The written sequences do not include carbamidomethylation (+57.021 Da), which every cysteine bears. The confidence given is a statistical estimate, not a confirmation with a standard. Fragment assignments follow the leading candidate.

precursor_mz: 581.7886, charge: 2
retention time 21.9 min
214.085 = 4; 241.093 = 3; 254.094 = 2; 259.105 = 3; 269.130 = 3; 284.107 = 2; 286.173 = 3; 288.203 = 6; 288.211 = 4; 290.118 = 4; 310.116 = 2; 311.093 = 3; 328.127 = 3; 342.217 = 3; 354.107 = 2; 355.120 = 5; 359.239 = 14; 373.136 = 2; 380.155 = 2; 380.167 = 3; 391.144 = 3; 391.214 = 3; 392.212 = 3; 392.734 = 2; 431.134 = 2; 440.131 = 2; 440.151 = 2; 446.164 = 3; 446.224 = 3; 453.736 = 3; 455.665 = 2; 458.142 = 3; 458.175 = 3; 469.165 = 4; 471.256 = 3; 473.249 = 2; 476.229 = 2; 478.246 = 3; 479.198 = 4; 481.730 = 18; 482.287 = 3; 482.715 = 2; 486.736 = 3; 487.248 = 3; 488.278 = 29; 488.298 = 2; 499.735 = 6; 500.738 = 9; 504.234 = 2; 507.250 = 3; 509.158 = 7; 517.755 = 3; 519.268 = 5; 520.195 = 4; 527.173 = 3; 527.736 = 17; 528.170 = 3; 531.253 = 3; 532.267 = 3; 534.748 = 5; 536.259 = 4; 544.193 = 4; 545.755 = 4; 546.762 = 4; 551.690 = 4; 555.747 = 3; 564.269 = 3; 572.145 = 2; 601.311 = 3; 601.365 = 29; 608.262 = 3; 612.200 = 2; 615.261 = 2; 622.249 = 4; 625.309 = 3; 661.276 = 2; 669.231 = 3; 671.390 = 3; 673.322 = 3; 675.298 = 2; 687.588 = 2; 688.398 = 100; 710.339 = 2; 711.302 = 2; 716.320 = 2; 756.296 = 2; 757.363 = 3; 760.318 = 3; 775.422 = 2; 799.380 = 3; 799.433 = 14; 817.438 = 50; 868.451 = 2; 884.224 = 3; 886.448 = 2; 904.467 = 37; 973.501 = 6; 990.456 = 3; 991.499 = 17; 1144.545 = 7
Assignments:
y2 +IR: 288.203
y3 +A: 359.239
y4 +E: 488.278
y5 +I: 601.365
y6 +S: 688.398
y7 +E: 817.438
y8 +S: 904.467
y9 +S: 991.499
b3 +GNS: 259.105
b7: 675.298
y3-NH3: 342.217
y4-NH3: 471.256
y7-H2O: 799.433
y8-H2O: 886.448
y9-H2O: 973.501
y9-H2O++: 487.248
b3-H2O: 241.093
b4-H2O: 328.127
b6-H2O: 544.193
SSES internal: 391.144
First choice: GNSSESIEAIR, 0.99
Calculated mass: 1161.5626 Da; Bond coverage: 8 of 10; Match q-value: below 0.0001; Species: Bos taurus; Measured neutral mass: 1161.563 Da

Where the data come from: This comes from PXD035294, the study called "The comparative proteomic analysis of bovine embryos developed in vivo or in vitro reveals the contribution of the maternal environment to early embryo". Species of origin: Bos taurus. Digestion was done with trypsin. Instrument | timsTOF.